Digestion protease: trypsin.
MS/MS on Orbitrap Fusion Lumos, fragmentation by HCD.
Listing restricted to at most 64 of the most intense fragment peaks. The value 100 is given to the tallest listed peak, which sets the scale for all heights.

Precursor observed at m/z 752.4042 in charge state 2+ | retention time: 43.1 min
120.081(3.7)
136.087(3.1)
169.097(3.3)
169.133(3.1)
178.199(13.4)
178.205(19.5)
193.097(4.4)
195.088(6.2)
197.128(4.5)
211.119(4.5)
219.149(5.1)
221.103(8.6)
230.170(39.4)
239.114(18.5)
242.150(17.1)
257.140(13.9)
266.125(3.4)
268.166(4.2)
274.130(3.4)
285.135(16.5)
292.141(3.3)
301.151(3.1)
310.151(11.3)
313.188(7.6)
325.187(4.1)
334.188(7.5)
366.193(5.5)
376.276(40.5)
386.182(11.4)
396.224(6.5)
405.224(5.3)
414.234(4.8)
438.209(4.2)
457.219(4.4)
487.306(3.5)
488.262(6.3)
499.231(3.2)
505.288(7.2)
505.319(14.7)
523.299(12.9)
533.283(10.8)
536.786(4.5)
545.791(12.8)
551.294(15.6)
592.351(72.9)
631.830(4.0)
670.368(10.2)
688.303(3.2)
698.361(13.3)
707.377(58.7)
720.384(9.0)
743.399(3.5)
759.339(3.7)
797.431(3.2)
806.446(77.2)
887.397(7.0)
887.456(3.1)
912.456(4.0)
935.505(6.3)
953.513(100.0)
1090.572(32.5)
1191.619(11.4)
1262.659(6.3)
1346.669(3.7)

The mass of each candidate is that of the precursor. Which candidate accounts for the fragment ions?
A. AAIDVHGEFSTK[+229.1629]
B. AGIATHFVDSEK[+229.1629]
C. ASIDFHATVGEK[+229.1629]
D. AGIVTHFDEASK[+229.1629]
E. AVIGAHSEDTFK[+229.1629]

Choice B, AGIATHFVDSEK[+229.1629].

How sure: very high, 99%
Peak assignments: 376.276 -> y1 +K[+229.1629] | 505.319 -> y2 +E | 592.351 -> y3 +S | 707.377 -> y4 +D | 806.446 -> y5 +V | 953.513 -> y6 +F | 1090.572 -> y7 +H | 545.791 -> y7++ | 1191.619 -> y8 +T | 1262.659 -> y9 +A | 631.830 -> y9++ | 242.150 -> b3 +AGI | 313.188 -> b4 +A | 414.234 -> b5 +T | 551.294 -> b6 +H | 698.361 -> b7 +F | 797.431 -> b8 +V | 912.456 -> b9 +D | 487.306 -> y2-H2O | 935.505 -> y6-H2O | 536.786 -> y7-H2O++ | 396.224 -> b5-H2O | 533.283 -> b6-H2O | 523.299 -> a6 | 670.368 -> a7 | 743.399 -> precursor-H2O++ | 211.119 -> TH-CO internal | 221.103 -> TH-H2O internal | 239.114 -> TH internal | 257.140 -> HF-CO internal | 285.135 -> HF internal | 292.141 -> ATH-H2O internal | 310.151 -> ATH internal | 386.182 -> THF internal | 457.219 -> ATHF internal | 499.231 -> HFVD internal | 120.081 -> imm(F) | 230.170 -> cleaved tag